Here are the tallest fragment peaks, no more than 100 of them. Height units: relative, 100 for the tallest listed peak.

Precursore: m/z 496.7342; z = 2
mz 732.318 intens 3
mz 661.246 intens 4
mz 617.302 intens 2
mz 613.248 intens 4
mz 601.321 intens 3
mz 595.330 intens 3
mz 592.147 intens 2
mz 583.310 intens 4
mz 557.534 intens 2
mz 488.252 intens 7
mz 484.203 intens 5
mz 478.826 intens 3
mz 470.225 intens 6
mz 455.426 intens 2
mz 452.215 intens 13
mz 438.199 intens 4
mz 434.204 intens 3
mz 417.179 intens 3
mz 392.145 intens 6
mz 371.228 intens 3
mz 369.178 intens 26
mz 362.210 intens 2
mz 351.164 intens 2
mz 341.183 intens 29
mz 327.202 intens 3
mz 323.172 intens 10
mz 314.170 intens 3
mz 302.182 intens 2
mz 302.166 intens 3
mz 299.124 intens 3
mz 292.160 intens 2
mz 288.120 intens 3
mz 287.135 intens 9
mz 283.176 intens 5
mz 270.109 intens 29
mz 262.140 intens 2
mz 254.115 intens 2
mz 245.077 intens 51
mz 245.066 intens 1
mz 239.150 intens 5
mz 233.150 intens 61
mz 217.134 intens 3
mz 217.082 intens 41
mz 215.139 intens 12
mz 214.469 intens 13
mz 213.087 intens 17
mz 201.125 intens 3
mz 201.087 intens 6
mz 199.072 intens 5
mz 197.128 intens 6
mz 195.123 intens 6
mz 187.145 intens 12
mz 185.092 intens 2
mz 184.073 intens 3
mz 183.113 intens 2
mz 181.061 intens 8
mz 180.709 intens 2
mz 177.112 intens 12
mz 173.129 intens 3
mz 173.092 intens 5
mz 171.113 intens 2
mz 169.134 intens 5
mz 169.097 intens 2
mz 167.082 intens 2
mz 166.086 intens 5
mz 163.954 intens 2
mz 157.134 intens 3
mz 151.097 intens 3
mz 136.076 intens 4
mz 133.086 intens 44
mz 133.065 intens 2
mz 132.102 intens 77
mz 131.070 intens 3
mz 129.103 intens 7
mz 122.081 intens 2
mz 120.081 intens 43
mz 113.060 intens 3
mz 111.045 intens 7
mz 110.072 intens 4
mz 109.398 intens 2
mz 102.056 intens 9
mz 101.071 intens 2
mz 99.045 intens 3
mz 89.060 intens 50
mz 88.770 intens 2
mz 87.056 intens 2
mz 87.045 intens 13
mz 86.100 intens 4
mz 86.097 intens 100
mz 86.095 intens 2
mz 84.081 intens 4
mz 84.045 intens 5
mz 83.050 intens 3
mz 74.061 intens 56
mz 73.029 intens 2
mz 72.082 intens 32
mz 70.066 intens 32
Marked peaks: imm. P = 70.066, imm. V = 72.082, imm. T = 74.061, imm. E-H2O = 84.045, imm. L/I = 86.097, imm. E = 102.056, imm. F = 120.081, y1 = 132.102, int. VT-CO = 173.129, int. VT-H2O = 183.113, int. PD-CO = 185.092, int. VT = 201.125, int. PD = 213.087, y2-H2O = 215.139, a2 = 217.082, y2 = 233.150, b2 = 245.077, int. PDG = 270.109, int. PDGV = 369.178, y4-H2O = 371.228, b3 = 392.145, int. FPDG = 417.179, int. PDGVT = 470.225, y6-H2O = 583.310, y6 = 601.321, b6 = 661.246
Matches:
  DEFPDGVTL, very likely, 95%
PTMs: none; Monoisotopic mass: 991.4498 Da; Mass error: +4.0 ppm; Intensity explained: 61%; Protein's organism: Homo sapiens; Neutral mass: 991.454 Da

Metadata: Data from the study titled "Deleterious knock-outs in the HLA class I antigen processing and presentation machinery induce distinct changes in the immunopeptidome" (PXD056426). The sample was sourced from Homo sapiens. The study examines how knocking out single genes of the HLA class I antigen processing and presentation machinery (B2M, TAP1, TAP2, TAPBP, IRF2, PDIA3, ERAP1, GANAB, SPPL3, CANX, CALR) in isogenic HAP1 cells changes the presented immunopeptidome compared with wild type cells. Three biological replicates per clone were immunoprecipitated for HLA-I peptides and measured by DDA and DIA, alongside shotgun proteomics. Sample details: strain: HAP1; material: cultured cells; extract: HLA class I immunopeptides (W6/32 immunoprecipitation). Digestion protocol: none (no protease). These are HCD spectra acquired on Q Exactive HF.